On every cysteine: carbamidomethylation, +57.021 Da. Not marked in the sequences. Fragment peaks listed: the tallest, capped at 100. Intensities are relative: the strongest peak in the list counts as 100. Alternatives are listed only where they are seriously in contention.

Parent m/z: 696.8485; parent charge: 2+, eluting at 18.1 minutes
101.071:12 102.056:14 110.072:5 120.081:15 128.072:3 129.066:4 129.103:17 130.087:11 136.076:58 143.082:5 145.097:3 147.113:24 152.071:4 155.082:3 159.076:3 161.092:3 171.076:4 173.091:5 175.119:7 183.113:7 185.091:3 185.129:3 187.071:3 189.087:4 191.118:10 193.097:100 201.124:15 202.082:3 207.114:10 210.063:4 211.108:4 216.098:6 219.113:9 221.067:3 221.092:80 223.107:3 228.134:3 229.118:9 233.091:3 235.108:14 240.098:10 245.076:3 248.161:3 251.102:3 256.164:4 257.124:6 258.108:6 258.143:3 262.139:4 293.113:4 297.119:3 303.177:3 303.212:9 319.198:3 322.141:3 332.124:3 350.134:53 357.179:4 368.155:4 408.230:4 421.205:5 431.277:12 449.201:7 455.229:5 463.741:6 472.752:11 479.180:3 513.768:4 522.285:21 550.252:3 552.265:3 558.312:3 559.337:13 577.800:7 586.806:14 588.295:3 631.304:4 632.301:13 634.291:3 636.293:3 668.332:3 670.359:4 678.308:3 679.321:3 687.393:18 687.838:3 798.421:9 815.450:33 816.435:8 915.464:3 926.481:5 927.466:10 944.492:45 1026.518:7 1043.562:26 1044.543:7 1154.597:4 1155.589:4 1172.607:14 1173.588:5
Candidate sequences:
1) GYEVEQQQQRK (0.99)
Precursor error: +2.2 ppm | Bonds covered: 10 of 10 | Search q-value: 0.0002 | Protein's organism: Caenorhabditis elegans
Fragment ions: 147.113 [y1+], 303.212 [y2+], 431.277 [y3+], 559.337 [y4+], 687.393 [y5+], 815.450 [y6+], 408.230 [y6++], 944.492 [y7+], 472.752 [y7++], 1043.562 [y8+], 522.285 [y8++], 1172.607 [y9+], 586.806 [y9++], 668.332 [y10++], 221.092 [b2+], 350.134 [b3+], 449.201 [b4+], 129.103 [y1-H2O+], 130.087 [y1-NH3+], 670.359 [y5-NH3+], 798.421 [y6-NH3+], 926.481 [y7-H2O+], 927.466 [y7-NH3+], 463.741 [y7-H2O++], 513.768 [y8-NH3++], 1154.597 [y9-H2O+], 1155.589 [y9-NH3+], 577.800 [y9-H2O++], 332.124 [b3-H2O+], 193.097 [a2+], 322.141 [a3+], 687.838 [parent-H2O++], 201.124 [internal EV-CO], 211.108 [internal EV-H2O], 229.118 [internal EV], 240.098 [internal EQ-H2O], 257.124 [internal QQ], 258.108 [internal EQ], 293.113 [internal YE], 357.179 [internal VEQ], 101.071 [immonium Q], 102.056 [immonium E], 136.076 [immonium Y]

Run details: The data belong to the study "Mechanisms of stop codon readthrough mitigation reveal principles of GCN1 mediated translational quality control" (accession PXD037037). The study covers Caenorhabditis elegans and Homo sapiens. Protein digestion was performed with trypsin. Precursors were fragmented using HCD; instrument: Q Exactive HF.